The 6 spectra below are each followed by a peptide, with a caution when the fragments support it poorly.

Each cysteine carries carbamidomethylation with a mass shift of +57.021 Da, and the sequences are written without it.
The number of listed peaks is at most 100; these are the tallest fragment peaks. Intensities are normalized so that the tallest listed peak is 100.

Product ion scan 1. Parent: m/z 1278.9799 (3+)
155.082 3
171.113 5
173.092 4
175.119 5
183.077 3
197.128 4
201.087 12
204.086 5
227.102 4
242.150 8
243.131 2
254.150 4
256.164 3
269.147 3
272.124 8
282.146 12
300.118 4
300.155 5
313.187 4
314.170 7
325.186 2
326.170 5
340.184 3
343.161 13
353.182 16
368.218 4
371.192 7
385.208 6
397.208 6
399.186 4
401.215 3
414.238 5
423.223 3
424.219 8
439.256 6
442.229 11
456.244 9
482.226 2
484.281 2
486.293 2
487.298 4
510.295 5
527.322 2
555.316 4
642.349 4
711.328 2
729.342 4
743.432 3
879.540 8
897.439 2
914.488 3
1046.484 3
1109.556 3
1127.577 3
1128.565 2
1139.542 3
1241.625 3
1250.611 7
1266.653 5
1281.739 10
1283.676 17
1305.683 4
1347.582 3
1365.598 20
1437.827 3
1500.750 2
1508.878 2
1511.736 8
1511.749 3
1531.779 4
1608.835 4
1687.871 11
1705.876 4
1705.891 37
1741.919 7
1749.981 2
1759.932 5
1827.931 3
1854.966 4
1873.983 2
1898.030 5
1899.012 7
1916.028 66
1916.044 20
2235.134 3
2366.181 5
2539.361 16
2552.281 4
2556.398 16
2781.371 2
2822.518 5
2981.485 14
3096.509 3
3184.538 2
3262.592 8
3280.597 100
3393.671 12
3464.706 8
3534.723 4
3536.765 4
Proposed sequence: EAVAALPSDVTTQSVMGFDPLPPLDTIYSYVRPER
Confidence: high
Precursor mass error: -0.2 ppm
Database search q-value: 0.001
Residues whose order the peaks leave open: E1-A2, P7-S8, V10-T11, T12-V15, G17-D19, P20-L21, P23-D25, T26-R32, P33-E34
Peaks accounted for: 171.113 [internal AV], 173.092 [a2], 175.119 [y1], 183.077 [b2-18], 201.087 [b2], 227.102 [internal PE], 242.150 [internal AVA], 256.164 [internal AAL], 282.146 [b3-18], 300.118 [internal PSD], 300.155 [b3], 313.187 [internal AVAA], 326.170 [internal DPL], 353.182 [b4-18], 371.192 [b4], 399.186 [internal PSDV], 401.215 [y3], 423.223 [internal DPLP], 424.219 [b5-18], 442.229 [b5], 527.322 [a6], 555.316 [b6], 642.349 [y10^2+], 1109.556 [y19-17^2+], 1266.653 [y10-17], 1283.676 [y10], 1608.835 [y13], 1687.871 [y14-18], 1705.891 [y14], 1898.030 [y16-18], 1899.012 [y16-17], 1916.028 [y16], 2235.134 [y19], 2366.181 [y20], 2552.281 [b25], 2781.371 [y24], 2981.485 [y26], 3096.509 [y27], 3262.592 [y29-18], 3280.597 [y29], 3393.671 [y30], 3464.706 [y31]

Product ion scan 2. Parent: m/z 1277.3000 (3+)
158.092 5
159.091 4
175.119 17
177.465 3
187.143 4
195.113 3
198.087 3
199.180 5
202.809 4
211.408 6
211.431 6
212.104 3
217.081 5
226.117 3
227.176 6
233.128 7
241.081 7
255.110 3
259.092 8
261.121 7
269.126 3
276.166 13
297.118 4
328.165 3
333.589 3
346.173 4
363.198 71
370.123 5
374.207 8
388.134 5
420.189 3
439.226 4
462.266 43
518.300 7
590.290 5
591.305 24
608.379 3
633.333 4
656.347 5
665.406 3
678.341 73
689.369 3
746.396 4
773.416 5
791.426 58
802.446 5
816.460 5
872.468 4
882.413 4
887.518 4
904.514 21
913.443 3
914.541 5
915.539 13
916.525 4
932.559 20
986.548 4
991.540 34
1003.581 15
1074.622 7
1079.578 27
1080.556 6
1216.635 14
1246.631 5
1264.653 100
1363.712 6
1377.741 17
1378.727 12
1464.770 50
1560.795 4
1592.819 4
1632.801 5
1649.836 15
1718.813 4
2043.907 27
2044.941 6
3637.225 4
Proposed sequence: LLLGPNGPAVAASSDLTSEEEEGQSLWSSILSEVSTR
Confidence: very high
Precursor mass error: -3.2 ppm
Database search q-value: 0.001
Residues whose order the peaks leave open: L3-N6, P8-V10, S13-D15, L16-E22, W27-S28
Peaks accounted for: 158.092 [y1-17], 159.091 [imm. W], 175.119 [y1], 199.180 [a2], 212.104 [internal PN], 217.081 [internal SE], 226.117 [internal GPA], 227.176 [b2], 241.081 [internal EE-18], 259.092 [internal EE], 269.126 [internal GPN], 276.166 [y2], 346.173 [y3-17], 363.198 [y3], 370.123 [internal EEE-18], 388.134 [internal EEE], 462.266 [y4], 591.305 [y5], 608.379 [b6], 665.406 [b7], 678.341 [y6], 689.369 [y12^2+], 773.416 [y7-18], 791.426 [y7], 816.460 [b9-17], 904.514 [y8], 914.541 [b10-18], 915.539 [b10-17], 932.559 [b10], 986.548 [b11-17], 991.540 [y9], 1003.581 [b11], 1074.622 [b12], 1246.631 [y11-18], 1264.653 [y11], 1363.712 [b15], 1377.741 [y12], 1464.770 [y13], 1592.819 [y14], 1632.801 [y15-17], 1649.836 [y15]

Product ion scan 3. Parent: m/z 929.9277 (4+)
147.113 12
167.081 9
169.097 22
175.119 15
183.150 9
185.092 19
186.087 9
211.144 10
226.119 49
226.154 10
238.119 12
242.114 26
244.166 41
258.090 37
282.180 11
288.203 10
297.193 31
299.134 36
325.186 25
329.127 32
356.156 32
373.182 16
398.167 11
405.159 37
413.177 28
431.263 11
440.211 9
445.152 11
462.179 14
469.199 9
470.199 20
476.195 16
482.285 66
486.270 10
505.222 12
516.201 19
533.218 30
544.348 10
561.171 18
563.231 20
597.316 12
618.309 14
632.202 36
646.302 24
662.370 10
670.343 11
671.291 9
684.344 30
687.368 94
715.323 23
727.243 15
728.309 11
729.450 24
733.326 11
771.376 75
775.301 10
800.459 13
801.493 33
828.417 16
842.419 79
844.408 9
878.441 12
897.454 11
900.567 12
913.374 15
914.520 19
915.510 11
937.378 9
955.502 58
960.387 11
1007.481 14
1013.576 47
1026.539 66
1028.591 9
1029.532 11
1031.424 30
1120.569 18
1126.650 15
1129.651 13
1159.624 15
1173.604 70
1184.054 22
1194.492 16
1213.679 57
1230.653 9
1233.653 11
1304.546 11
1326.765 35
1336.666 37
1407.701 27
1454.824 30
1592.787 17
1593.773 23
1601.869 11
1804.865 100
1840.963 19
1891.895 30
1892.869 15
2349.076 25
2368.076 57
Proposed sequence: [+42.0106]-AAGGGGGCDPLAPAGVPCAFSPDGQAYFALASSDGHLR
Confidence: very high
Precursor mass error: +0.9 ppm
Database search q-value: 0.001
Residues whose order the peaks leave open: A1-A2, C8-V16, P17-F20, P22-D23, G24-Q25, G35-H36
Peaks accounted for: 167.081 [b2-18], 175.119 [y1], 185.092 [b2], 186.087 [internal AGG], 226.119 [internal PAG], 242.114 [b3], 282.180 [internal PLA], 288.203 [y2], 299.134 [b4], 325.186 [internal PAGV], 329.127 [internal PCA], 356.156 [b5], 398.167 [internal PDGQ], 413.177 [b6], 470.199 [b7], 476.195 [internal PCAF], 482.285 [y4], 563.231 [internal PCAFS], 597.316 [y5], 684.344 [y6], 727.243 [b9-18], 771.376 [y7], 842.419 [y8], 937.378 [b11-18], 955.502 [y9], 1026.539 [y10], 1173.604 [y11], 1184.054 [y22^2+], 1336.666 [y12], 1407.701 [y13], 1592.787 [y15], 1804.865 [y17], 1891.895 [y18], 2349.076 [y22-18]

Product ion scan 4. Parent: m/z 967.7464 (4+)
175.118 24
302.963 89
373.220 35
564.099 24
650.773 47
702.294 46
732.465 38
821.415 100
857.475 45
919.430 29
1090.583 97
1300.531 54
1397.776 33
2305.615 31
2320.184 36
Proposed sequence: RMDGGAGGPGSGDNAPTTEALFVALGAGVTALSHPLLYVK
Confidence: low
Peaks accounted for: 650.773 [b15^2+], 702.294 [b8], 732.465 [y6], 1300.531 [b15]

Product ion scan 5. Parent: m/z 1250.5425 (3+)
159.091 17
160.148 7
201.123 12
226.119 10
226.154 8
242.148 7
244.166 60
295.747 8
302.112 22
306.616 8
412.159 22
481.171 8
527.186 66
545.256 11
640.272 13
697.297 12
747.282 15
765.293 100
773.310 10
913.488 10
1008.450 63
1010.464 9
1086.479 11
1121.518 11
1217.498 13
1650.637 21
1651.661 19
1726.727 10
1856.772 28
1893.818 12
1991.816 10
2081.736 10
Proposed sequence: [-17.0265]-QNWDLGSATDILCHMMPFYSYDIPHTCGPDPK
Confidence: low
Peaks accounted for: 159.091 [imm. W], 226.154 [y2-18], 244.166 [y2], 302.112 [internal WD], 412.159 [b3], 527.186 [b4], 640.272 [b5], 697.297 [b6], 773.310 [internal PFYSYD], 1008.450 [y9], 1856.772 [b16], 1893.818 [y16]

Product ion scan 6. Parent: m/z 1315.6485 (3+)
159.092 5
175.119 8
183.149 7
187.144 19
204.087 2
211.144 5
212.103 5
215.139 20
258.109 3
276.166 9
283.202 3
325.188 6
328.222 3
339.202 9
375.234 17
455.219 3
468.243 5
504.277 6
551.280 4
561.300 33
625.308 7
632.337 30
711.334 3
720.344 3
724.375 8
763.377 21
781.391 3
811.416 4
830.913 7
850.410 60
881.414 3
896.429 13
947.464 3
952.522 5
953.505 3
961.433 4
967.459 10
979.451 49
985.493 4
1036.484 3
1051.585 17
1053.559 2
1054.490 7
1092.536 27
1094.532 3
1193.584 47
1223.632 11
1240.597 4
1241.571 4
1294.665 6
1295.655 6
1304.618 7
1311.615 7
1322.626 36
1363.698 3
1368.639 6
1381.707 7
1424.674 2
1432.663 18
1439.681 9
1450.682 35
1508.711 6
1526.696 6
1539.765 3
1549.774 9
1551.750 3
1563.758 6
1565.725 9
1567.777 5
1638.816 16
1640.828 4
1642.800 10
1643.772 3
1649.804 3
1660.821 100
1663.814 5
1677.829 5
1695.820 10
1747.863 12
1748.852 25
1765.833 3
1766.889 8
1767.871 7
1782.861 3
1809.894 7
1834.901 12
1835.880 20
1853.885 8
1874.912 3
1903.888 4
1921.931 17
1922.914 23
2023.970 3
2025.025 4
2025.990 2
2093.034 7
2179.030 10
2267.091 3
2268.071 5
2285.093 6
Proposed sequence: TLLPNLYHVGDASWAGASGLSSSPIQETLESMAGEVTR
Confidence: very high
Precursor mass error: -0.6 ppm
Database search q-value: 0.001
Residues whose order the peaks leave open: T1-L2, P4-Y7, G10-D11, G16-A17, S18-L20
Peaks accounted for: 159.092 [imm. W], 175.119 [y1], 183.149 [internal LP-28], 187.144 [a2], 211.144 [internal LP], 212.103 [internal PN], 215.139 [b2], 258.109 [internal QE], 276.166 [y2], 325.188 [internal LPN], 328.222 [b3], 339.202 [internal PIQ], 375.234 [y3], 468.243 [internal PIQE], 504.277 [y4], 561.300 [y5], 625.308 [internal PNLYH], 632.337 [y6], 724.375 [internal PNLYHV], 763.377 [y7], 811.416 [b15-17^2+], 830.913 [y15^2+], 850.410 [y8], 947.464 [b19-17^2+], 952.522 [b8], 961.433 [y9-18], 979.451 [y9], 1051.585 [b9], 1092.536 [y10], 1193.584 [y11], 1223.632 [b11], 1294.665 [b12], 1304.618 [y12-18], 1322.626 [y12], 1363.698 [b13-18], 1381.707 [b13], 1432.663 [y13-18], 1450.682 [y13], 1539.765 [b30-17^2+], 1549.774 [b14-18], 1563.758 [y14], 1565.725 [y31^2+], 1567.777 [b14], 1638.816 [b15], 1642.800 [y15-18], 1643.772 [y15-17], 1660.821 [y15], 1677.829 [b16-18], 1747.863 [y16], 1748.852 [b17-18], 1766.889 [b17], 1834.901 [y17], 1835.880 [b18-18], 1903.888 [y18-18], 1921.931 [y18], 2093.034 [b21-18], 2179.030 [y21], 2267.091 [b23-18], 2268.071 [b23-17], 2285.093 [b23]

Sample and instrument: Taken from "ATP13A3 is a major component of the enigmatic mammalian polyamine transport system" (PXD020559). The biological source of the sample is Cricetulus griseus. Protein digestion was performed with trypsin. The experiment used Q Exactive HF as its mass spectrometer. Peaks come from MaxQuant's processed lists, in which most multiply charged fragments are given as 1+.